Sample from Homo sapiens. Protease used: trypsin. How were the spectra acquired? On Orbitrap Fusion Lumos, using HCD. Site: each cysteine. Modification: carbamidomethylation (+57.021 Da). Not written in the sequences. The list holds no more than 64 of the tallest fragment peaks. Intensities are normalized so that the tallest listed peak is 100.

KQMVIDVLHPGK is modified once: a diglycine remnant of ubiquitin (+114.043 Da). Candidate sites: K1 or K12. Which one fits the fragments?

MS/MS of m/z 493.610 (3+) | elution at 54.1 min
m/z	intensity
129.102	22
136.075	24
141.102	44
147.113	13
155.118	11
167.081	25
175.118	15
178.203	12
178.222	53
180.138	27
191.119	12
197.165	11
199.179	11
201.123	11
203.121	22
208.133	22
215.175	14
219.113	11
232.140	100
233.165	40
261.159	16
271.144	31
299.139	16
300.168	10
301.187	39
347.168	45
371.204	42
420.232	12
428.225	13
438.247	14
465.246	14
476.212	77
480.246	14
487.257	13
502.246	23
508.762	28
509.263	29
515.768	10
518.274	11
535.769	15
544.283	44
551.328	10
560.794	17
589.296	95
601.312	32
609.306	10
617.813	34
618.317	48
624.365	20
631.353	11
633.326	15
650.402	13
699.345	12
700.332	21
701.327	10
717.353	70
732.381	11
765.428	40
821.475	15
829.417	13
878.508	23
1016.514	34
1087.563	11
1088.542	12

K(gg)QMVIDVLHPGK, modified at K1. Placement on K1 fits y3 at 301.187, b2 at 371.204 and y7 at 765.428; placement on K12 does not.

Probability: 99%
Ion assignments:
y1-H2O 129.102
y1 147.113
y3 301.187
b2 371.204
y4-H2O 420.232
y4 438.247
b3 502.246
y5 551.328
b4 601.312
y6 650.402
y7 765.428
b6 829.417
y8 878.508